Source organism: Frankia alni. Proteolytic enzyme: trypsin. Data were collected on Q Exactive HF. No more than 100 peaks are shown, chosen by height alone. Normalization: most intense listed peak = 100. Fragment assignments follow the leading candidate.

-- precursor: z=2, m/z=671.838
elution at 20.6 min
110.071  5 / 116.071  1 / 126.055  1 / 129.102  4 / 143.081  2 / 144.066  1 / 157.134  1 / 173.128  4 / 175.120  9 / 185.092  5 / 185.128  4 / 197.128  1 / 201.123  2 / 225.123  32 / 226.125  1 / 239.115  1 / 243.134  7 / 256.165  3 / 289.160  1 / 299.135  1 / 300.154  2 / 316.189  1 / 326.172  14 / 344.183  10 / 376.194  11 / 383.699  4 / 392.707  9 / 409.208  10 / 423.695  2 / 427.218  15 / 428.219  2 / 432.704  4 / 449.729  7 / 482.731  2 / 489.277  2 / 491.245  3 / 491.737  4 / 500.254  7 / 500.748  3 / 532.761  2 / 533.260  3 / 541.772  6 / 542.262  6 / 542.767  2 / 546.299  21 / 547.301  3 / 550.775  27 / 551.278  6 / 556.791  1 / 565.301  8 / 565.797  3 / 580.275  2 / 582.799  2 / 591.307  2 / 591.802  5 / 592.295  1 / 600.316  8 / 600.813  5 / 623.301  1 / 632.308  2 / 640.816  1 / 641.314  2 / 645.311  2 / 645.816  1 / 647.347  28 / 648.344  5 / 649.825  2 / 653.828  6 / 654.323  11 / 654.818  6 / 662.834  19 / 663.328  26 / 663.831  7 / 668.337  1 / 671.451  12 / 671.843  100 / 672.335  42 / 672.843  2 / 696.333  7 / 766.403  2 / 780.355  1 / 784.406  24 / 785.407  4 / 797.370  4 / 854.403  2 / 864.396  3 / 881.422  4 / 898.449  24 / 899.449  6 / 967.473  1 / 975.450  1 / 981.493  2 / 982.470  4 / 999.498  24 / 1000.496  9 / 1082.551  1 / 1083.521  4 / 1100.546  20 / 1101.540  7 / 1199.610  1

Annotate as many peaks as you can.
110.071 H immonium, 116.071 a1, 144.066 b1, 173.128 int(VT-CO), 175.120 y1, 201.123 int(VT), 225.123 b2-H2O, 226.125 b2-H2O isotope, 239.115 int(HT), 243.134 b2, 289.160 y2, 316.189 a3, 326.172 b3-H2O, 344.183 b3, 376.194 y3, 383.699 y7-H2O^2+, 392.707 y7^2+, 427.218 b4-H2O, 428.219 b4-H2O isotope, 449.729 y8^2+, 489.277 y4, 491.245 y9-H2O^2+, 491.737 y9-NH3^2+, 500.254 y9^2+, 541.772 y10-H2O^2+, 542.262 y10-NH3^2+, 542.767 y10-NH3^2+ isotope, 546.299 y5, 547.301 y5 isotope, 550.775 y10^2+, 551.278 y10^2+ isotope, 591.307 y11-H2O^2+, 591.802 y11-NH3^2+, 600.316 y11^2+, 600.813 y11^2+ isotope, 647.347 y6, 648.344 y6 isotope, 662.834 parent-H2O^2+, 663.328 parent-NH3^2+, 663.831 parent-NH3^2+ isotope, 668.337 a6, 671.843 parent^2+, 696.333 b6, 766.403 y7-H2O, 780.355 b7-NH3, 784.406 y7, 785.407 y7 isotope, 797.370 b7, 854.403 b8, 881.422 y8-NH3, 898.449 y8, 899.449 y8 isotope, 967.473 b9, 981.493 y9-H2O, 982.470 y9-NH3, 999.498 y9, 1000.496 y9 isotope, 1083.521 y10-NH3, 1100.546 y10, 1101.540 y10 isotope, 1199.610 y11

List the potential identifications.
(+42.01)-TVTTNHTGISNR 0.99